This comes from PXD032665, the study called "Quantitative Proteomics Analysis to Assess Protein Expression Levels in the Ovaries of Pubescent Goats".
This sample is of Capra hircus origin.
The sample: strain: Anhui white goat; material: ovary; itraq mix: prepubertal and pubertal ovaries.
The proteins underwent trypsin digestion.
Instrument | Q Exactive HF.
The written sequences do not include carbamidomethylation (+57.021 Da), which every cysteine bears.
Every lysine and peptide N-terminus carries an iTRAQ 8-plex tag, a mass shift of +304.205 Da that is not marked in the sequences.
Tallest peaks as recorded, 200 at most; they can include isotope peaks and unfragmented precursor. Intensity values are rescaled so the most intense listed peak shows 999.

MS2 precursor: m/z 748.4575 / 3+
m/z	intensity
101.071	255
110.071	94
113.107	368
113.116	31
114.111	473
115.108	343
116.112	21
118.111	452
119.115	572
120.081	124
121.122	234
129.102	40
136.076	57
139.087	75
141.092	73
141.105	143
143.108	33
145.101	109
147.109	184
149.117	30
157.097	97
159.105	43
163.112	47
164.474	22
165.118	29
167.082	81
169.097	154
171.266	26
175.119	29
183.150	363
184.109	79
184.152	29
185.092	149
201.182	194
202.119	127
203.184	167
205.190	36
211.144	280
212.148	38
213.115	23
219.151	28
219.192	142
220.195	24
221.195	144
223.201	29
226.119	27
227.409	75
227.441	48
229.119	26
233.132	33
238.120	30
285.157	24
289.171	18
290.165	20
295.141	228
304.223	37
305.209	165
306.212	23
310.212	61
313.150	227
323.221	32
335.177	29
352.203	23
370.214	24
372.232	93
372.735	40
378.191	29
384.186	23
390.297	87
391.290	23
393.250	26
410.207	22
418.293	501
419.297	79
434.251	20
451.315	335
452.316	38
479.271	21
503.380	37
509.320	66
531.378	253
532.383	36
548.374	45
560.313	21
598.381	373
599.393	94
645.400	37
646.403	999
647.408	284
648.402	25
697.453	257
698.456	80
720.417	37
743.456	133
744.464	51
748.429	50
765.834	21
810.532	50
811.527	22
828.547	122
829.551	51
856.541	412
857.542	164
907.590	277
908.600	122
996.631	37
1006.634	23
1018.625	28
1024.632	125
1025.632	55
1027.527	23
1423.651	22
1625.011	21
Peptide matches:
#1 LIDPLPAPSQPIVFK (firm)
Modified residues: only the fixed ones | Elemental formula: C93[13C]14H175N23[15N]2O26 | Monoisotopic mass: 2242.3550 Da | Mass error: -2.0 ppm | Share of listed intensity explained: 73% | Backbone bonds with an ion: 11 of 14 | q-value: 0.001 | Precursor neutral mass: 2242.351 Da
Annotated peaks: 101.071 -> immonium Q, 113.107 -> reporter, 113.116 -> reporter, 114.111 -> reporter, 115.108 -> reporter, 116.112 -> reporter, 118.111 -> reporter, 119.115 -> reporter, 121.122 -> reporter, 157.097 -> internal PS-CO, 167.082 -> internal PS-H2O, 169.097 -> internal PA, 183.150 -> internal PL-CO, 184.152 -> internal PL-CO+i, 185.092 -> internal PS, 211.144 -> internal PL, 212.148 -> internal PL+i, 226.119 -> internal QP, 229.119 -> internal ID, 305.209 -> whole tag, 306.212 -> whole tag+i, 310.212 -> internal PIV, 313.150 -> internal PSQ, 384.186 -> internal APSQ, 390.297 -> a1, 418.293 -> b1, 419.297 -> b1+i, 451.315 -> y1, 452.316 -> y1+i, 503.380 -> a2, 531.378 -> b2, 532.383 -> b2+i, 598.381 -> y2, 646.403 -> b3, 647.408 -> b3+i, 697.453 -> y3, 698.456 -> y3+i, 743.456 -> b4, 744.464 -> b4+i, 810.532 -> y4, 828.547 -> a5, 829.551 -> a5+i, 856.541 -> b5, 857.542 -> b5+i, 907.590 -> y5, 908.600 -> y5+i, 996.631 -> a7, 1018.625 -> y6-NH3, 1024.632 -> b7, 1025.632 -> b7+i